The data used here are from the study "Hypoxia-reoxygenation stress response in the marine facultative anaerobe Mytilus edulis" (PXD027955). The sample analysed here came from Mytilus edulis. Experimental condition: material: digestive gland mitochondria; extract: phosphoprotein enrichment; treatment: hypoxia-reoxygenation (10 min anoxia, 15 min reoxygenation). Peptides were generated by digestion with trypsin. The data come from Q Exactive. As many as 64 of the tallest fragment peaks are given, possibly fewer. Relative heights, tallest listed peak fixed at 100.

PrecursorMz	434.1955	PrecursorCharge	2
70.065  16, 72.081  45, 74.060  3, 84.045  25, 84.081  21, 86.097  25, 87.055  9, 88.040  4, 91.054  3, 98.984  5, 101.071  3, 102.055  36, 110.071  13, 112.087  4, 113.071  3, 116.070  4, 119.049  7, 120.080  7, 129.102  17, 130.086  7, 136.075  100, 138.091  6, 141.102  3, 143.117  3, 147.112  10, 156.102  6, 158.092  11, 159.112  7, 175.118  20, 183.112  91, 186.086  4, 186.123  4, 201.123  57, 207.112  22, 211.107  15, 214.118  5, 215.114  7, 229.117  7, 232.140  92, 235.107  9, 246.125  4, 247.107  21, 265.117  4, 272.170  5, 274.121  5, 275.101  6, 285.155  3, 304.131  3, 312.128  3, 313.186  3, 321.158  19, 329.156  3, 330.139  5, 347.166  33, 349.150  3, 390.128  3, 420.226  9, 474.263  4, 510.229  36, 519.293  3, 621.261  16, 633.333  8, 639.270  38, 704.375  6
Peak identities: 175.118 -> y1; 232.140 -> y2; 347.166 -> y3; 510.229 -> y4; 639.270 -> y5; 229.117 -> b2; 158.092 -> y1-NH3; 215.114 -> y2-NH3; 329.156 -> y3-H2O; 330.139 -> y3-NH3; 247.107 -> y4-NH3 2+; 621.261 -> y5-H2O; 211.107 -> b2-H2O; 102.055 -> a1; 201.123 -> a2; 72.081 -> imm. V; 84.045 -> imm. E-H2O; 88.040 -> imm. D; 112.087 -> imm. R-NH3; 136.075 -> imm. Y
What it could be:
- EVEYDGR 0.99
Modified residues: none; Matched intensity: 59%; Protein: Synembryn-A (MEDL_45768, A0A8S3TNJ0); Position in protein: 313-319; Species: Mytilus edulis